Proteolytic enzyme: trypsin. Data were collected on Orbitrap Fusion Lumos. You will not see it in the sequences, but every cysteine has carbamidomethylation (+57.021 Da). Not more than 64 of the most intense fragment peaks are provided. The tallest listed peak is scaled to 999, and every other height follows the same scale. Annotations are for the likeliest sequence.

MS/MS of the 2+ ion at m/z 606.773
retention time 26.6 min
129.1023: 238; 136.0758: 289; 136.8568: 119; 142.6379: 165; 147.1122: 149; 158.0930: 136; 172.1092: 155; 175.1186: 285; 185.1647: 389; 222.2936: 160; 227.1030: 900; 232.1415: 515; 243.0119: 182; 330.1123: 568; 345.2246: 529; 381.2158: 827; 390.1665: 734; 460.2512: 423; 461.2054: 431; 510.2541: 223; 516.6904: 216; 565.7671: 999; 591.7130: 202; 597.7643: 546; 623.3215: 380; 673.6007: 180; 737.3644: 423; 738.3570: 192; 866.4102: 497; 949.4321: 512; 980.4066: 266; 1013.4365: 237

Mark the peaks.
y1 +R	175.1186
y2 +G	232.1415
y3 +I	345.2246
y4 +N(deam)	460.2512
y5 +Y	623.3215
y6 +N	737.3644
y7 +E	866.4102
y8 +M(ox)	1013.4365
y1-NH3	158.0930
b3-NH3	330.1123
a2	172.1092
precursor-H2O 2+	597.7643
immonium Y	136.0758

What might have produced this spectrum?
  QAM(ox)ENYN(deam)IGR, probability 99%

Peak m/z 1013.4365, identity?
m/z 1013.4365 corresponds to y8, i.e. the last 8 residues (MENYNIGR), charge 1+.